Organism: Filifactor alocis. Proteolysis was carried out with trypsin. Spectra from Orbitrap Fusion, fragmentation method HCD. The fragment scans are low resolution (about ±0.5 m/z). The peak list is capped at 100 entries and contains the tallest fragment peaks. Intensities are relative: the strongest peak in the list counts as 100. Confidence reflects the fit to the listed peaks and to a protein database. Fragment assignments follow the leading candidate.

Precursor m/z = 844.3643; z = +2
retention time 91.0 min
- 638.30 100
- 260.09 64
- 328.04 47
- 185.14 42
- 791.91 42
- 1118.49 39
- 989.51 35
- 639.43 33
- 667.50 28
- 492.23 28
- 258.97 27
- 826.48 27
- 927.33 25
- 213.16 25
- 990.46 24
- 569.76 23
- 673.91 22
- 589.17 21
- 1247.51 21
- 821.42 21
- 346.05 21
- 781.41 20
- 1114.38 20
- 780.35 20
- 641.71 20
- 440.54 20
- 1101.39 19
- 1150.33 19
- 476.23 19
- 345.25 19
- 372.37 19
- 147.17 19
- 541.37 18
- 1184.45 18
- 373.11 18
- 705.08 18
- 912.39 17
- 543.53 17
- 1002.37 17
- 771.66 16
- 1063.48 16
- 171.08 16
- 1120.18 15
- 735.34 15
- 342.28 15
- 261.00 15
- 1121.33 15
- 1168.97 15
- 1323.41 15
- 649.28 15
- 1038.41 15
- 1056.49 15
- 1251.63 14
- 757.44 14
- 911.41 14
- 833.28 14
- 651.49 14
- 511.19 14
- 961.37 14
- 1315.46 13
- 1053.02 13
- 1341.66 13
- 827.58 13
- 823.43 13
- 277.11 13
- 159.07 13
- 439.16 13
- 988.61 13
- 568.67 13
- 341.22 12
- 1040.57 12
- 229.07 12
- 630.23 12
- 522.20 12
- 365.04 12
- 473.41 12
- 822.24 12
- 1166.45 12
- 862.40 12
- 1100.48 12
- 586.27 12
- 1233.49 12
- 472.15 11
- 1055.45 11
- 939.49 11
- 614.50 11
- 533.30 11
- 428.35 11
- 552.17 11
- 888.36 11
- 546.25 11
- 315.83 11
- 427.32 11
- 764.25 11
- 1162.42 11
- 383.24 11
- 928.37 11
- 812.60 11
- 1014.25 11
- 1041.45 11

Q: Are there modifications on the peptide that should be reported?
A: Yes, report oxidation on M13.

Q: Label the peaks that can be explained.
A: y1 147.17, y4 552.17, y6 780.35, y7 927.33, y8 1055.45, y9 1184.45, y10 1315.46, b3 260.09, b4 373.11, y2-NH3 277.11, y13-H2O 2+ 791.91, b10-H2O 1118.49, b11-H2O 1247.51, a4 345.25, a5 476.23, y5-H2O or y10-H2O 2+ 649.28, y7 13C 928.37

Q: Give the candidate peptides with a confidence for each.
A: SGDLMEQFLDEEM(ox)K 0.99

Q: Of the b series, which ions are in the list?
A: b3 and b4.

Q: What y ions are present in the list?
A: y1, y4, y6, y7, y8, y9 and y10.